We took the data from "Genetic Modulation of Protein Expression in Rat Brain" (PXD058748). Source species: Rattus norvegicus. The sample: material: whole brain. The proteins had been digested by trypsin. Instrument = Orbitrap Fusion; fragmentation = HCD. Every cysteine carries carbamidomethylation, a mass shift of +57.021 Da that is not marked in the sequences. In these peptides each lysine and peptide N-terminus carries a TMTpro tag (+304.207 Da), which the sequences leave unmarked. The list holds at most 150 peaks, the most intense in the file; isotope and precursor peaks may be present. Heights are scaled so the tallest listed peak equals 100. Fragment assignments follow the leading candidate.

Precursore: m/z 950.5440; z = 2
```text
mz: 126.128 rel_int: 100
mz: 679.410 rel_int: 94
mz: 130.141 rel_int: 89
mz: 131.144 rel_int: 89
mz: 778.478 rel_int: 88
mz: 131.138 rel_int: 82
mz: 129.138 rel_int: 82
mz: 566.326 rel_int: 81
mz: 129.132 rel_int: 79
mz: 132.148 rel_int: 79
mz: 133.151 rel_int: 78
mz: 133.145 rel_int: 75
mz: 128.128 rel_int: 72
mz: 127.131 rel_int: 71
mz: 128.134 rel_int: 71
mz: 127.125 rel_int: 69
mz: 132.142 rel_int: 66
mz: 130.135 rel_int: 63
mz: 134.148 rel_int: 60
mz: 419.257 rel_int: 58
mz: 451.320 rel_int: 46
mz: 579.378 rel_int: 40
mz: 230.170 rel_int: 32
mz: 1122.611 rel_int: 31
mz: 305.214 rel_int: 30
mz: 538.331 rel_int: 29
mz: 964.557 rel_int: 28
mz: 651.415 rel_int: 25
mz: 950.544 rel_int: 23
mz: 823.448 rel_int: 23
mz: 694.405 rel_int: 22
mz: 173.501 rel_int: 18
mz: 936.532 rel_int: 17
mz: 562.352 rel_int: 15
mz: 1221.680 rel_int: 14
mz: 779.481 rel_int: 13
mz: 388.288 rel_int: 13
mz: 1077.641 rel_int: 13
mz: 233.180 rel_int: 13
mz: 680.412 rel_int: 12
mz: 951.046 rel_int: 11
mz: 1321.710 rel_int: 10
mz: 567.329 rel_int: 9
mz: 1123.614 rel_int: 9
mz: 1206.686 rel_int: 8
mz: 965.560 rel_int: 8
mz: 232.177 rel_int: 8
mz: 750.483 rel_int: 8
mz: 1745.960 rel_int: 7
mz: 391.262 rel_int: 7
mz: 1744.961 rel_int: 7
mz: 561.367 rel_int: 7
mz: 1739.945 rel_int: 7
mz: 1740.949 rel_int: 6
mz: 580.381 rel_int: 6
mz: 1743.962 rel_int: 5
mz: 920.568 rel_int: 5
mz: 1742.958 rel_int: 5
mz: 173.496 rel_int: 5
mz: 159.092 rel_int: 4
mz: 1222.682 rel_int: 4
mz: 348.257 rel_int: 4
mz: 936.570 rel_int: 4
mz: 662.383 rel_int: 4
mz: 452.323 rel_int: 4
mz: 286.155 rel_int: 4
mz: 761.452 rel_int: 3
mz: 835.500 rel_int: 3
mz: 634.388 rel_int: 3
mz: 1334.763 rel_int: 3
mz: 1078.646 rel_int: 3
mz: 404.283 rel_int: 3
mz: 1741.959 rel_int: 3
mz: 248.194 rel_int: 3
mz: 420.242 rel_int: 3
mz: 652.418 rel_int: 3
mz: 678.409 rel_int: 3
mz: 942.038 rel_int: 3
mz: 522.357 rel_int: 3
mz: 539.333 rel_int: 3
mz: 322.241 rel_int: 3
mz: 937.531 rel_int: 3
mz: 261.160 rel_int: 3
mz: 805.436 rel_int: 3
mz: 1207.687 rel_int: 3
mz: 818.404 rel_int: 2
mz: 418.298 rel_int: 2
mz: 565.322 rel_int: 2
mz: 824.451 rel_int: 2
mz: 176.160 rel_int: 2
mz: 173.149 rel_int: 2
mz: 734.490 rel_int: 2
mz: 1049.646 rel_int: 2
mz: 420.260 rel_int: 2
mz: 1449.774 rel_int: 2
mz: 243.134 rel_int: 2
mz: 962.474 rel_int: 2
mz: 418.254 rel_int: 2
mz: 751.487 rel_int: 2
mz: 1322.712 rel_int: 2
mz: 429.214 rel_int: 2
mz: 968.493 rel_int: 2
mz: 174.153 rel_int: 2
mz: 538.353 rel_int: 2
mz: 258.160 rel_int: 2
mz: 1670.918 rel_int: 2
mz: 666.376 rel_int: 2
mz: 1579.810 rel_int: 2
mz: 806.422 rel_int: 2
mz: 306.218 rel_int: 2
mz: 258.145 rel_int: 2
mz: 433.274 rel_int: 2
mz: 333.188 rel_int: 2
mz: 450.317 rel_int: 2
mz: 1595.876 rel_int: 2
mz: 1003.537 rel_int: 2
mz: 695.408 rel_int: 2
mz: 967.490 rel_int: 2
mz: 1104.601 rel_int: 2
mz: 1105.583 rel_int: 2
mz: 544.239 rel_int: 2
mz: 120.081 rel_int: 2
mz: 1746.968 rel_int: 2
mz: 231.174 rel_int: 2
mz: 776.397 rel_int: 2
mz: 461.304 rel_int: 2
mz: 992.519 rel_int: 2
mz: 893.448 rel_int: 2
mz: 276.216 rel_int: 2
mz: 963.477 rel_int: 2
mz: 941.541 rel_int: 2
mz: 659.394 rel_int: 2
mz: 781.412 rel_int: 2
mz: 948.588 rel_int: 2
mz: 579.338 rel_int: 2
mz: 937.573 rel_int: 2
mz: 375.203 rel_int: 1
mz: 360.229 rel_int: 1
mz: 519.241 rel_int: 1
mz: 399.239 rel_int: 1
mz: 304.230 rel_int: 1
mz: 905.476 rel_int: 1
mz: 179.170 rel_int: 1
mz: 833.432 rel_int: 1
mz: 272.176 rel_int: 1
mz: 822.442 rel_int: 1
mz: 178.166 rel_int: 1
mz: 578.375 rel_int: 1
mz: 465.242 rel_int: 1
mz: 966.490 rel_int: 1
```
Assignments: 120.08 [immonium F]; 126.13 [tag reporter]; 127.13 [tag reporter]; 127.13 [tag reporter]; 128.13 [tag reporter]; 128.13 [tag reporter]; 129.13 [tag reporter]; 129.14 [tag reporter]; 130.14 [tag reporter]; 130.14 [tag reporter]; 131.14 [tag reporter]; 131.14 [tag reporter]; 132.14 [tag reporter]; 132.15 [tag reporter]; 133.15 [tag reporter]; 133.15 [tag reporter]; 134.15 [tag reporter]; 159.09 [immonium W]; 243.13 [internal LE]; 258.16 [internal VW-CO]; 261.16 [internal FI]; 286.16 [internal VW]; 305.21 [cleaved tag]; 306.22 [cleaved tag 13C]; 360.23 [internal FIV]; 391.26 [a1]; 399.24 [internal IVW]; 419.26 [b1]; 420.26 [b1 13C]; 429.21 [internal WLE]; 451.32 [y1]; 452.32 [y1 13C]; 538.33 [a2]; 539.33 [a2 13C]; 544.24 [internal WLED]; 561.37 [y2-H2O]; 562.35 [y2-NH3]; 566.33 [b2]; 567.33 [b2 13C]; 579.38 [y2]; 580.38 [y2 13C]; 651.42 [a3]; 652.42 [a3 13C]; 662.38 [b3-NH3]; 679.41 [b3]; 680.41 [b3 13C]; 694.41 [y3]; 695.41 [y3 13C]; 750.48 [a4]; 751.49 [a4 13C]; 761.45 [b4-NH3]; 778.48 [b4]; 779.48 [b4 13C]; 805.44 [y4-H2O]; 806.42 [y4-NH3]; 823.45 [y4]; 824.45 [y4 13C]; 936.53 [y5]; 937.53 [y5 13C]; 941.54 [parent-H2O(2+)]; 942.04 [parent-NH3(2+)]; 950.54 [parent(2+)]; 951.05 [parent(2+) 13C]; 964.56 [b5]; 965.56 [b5 13C]; 1049.65 [a6]; 1077.64 [b6]; 1078.65 [b6 13C]; 1104.60 [y6-H2O]; 1105.58 [y6-NH3]; 1122.61 [y6]; 1123.61 [y6 13C]; 1206.69 [b7]; 1207.69 [b7 13C]; 1221.68 [y7]; 1222.68 [y7 13C]; 1321.71 [b8]; 1322.71 [b8 13C]; 1334.76 [y8]; 1449.77 [b9]
Suggested sequence: NFIVWLEDQK
Estimated probability: 99%
PTMs: only the fixed ones | Theoretical neutral mass: 1899.0751 Da | Error: -0.9 ppm | Matched intensity: 90% | Neutral mass: 1899.073 Da